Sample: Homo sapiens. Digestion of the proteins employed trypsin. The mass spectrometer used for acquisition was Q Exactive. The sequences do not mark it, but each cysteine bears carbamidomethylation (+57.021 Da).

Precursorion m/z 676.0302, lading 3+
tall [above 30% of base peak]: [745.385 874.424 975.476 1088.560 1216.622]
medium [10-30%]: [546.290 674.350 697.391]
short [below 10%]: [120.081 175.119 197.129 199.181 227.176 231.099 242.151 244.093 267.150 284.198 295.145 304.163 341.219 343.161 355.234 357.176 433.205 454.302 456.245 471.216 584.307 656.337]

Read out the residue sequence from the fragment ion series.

The neutral mass is 2025.069 Da for the 3+ precursor at m/z 676.0302.

Stepping through the y ions from the C-terminus, beginning from water plus a proton (19.018):
y1 175.119: +156.101 = R
y2 304.163: +129.044 = E
y3 433.205: +129.042 = E
y4 546.290: +113.085 = L/I
y5 674.350: +128.060 = Q
y6 745.385: +71.035 = A
y7 874.424: +129.039 = maybe E
y8 975.476: +101.052 = T
y9 1088.560: +113.084 = L/I
y10 1216.622: +128.062 = Q
Subtracting the last y ion from MH+: 809.45 = unidentified residues

b ions in order from the N-terminus, measured from a proton (1.007):
b2 227.176: +226.169 = maybe L/I + L/I
b3 284.198: +57.022 = G
b4 355.234: +71.036 = A
b5 454.302: +99.068 = V
b7 697.391: +243.089 = a gap that fits D + Q, or E + N, or G + W (order open)

Given the precursor mass, the b ion at 697.391 and the y ion at 1216.622 break bonds that are 113.07 apart: L/I

These singly charged ions give only part of the sequence: [226.169 Da]GAV[243.089 Da]LQLT[129.039 Da]AQLEER. I and L are not distinguished.

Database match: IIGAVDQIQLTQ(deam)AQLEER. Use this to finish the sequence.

226.169 Da is II, whose residues add up to 226.168.
243.089 Da is DQ, whose residues add up to 243.086.
129.039 Da is Q(deam), whose residues add up to 129.043.
Peptide mass: 2025.074 Da (calculated).

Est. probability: 99%
Fragment assignments:
- 175.119: y1
- 304.163: y2
- 433.205: y3
- 546.290: y4
- 674.350: y5
- 745.385: y6
- 874.424: y7
- 975.476: y8
- 1088.560: y9
- 1216.622: y10
- 227.176: b2
- 284.198: b3
- 355.234: b4
- 454.302: b5
- 697.391: b7
- 656.337: y5-H2O
- 199.181: a2
- 231.099: TQ(deam) internal
- 242.151: QI internal
- 244.093: DQ internal
- 341.219: IGAV internal
- 343.161: VDQ internal
- 357.176: DQI internal
- 456.245: VDQI internal